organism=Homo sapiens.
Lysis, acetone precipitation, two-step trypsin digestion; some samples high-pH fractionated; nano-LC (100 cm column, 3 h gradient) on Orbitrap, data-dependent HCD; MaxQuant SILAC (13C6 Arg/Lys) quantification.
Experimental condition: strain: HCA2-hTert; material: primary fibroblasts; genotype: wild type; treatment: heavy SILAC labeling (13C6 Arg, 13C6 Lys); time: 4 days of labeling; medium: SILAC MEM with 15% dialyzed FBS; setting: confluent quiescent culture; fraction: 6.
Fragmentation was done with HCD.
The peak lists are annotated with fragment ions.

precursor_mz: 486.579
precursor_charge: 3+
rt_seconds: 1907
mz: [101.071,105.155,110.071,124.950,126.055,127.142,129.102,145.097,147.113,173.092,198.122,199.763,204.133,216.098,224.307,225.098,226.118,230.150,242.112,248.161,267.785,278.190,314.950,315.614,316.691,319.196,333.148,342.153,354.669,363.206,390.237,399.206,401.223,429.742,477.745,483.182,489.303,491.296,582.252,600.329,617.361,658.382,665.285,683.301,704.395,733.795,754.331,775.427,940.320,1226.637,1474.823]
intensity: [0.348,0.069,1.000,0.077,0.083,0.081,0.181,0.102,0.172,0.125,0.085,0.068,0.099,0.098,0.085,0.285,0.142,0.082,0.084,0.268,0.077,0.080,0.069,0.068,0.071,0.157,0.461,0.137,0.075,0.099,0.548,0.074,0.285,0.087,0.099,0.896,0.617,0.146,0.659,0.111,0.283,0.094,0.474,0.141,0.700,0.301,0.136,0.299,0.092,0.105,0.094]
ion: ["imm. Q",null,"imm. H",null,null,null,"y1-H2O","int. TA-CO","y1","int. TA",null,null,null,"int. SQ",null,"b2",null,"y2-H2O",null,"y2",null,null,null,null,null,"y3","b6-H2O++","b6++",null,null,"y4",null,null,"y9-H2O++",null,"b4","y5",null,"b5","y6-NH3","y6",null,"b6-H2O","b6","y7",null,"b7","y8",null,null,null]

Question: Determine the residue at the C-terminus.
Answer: Lysine [K].

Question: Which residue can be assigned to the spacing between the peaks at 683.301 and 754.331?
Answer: Gap of 71.030 observed, consistent with residue mass 71.037 for alanine (A).

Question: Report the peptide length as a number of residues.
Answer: A total of 14 residues.

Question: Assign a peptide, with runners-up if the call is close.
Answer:
  HSEEVTASQVAATK (prob. 99%)

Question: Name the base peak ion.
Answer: m/z 110.071: imm. H, the immonium ion of histidine.

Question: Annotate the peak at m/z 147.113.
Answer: The m/z 147.113 peak is y1, meaning the last residue (K), charge 1+.

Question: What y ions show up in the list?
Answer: y1, y2, y3, y4, y5, y6, y7 and y8.